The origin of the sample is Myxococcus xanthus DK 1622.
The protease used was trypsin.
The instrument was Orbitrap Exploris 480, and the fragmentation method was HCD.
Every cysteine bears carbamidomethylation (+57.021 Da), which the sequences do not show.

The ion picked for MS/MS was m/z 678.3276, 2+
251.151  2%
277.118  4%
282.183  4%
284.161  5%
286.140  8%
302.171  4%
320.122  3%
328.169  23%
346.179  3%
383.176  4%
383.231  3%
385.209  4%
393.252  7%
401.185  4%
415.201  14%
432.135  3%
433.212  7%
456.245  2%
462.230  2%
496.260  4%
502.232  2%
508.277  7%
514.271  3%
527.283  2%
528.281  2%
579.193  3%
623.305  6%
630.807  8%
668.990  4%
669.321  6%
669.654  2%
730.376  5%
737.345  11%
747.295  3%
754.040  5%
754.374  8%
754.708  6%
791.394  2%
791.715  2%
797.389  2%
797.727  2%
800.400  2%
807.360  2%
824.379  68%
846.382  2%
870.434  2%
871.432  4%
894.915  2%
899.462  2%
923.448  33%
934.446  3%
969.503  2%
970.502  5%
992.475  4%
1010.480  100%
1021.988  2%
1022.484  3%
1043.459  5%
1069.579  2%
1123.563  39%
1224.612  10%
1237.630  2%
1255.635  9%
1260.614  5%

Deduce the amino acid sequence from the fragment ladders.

Precursor: m/z 678.3276; charge: 2+; neutral mass: 1354.641 Da.

With water plus a proton (19.018) as the starting point, the y ladder from the C-terminus reads:
y(n) 393.252: +374.234 = a stretch of undetermined residues
y(n) 508.277: +115.025 = D
y(n) 623.305: +115.028 = D
y(n) 737.345: +114.040 = N
y(n) 824.379: +87.034 = S
y(n) 923.448: +99.069 = V
y(n) 1010.480: +87.032 = S
y(n) 1123.563: +113.083 = L/I
y(n) 1224.612: +101.049 = T
Subtracting the last y ion from MH+: 131.04 = M

From a start of one proton (1.007), the b ions read from the N-terminal end:
b(n) 346.179: +345.172 = a stretch of undetermined residues
b(n) 433.212: +87.033 = S

Combined: MTLSVSNDD{374.234}. These steps give only the mass of each gap. Read L as L or I.

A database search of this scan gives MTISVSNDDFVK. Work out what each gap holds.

FVK accounts for the 374.234 gap (calc. 374.232).
Total: 1354.644 Da calculated, 1354.641 Da from the precursor.

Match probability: 0.99
Fragment ions: 393.25 is y3; 508.28 is y4; 623.31 is y5; 737.35 is y6; 824.38 is y7; 923.45 is y8; 462.23 is y8^2+; 1010.48 is y9; 1123.56 is y10; 1224.61 is y11; 346.18 is b3; 433.21 is b4; 807.36 is y7-NH3; 992.48 is y9-H2O; 328.17 is b3-H2O; 415.20 is b4-H2O; 514.27 is b5-H2O; 669.32 is prec-H2O^2+; 284.16 is int(TIS-H2O); 302.17 is int(TIS); 432.14 is int(SNDD)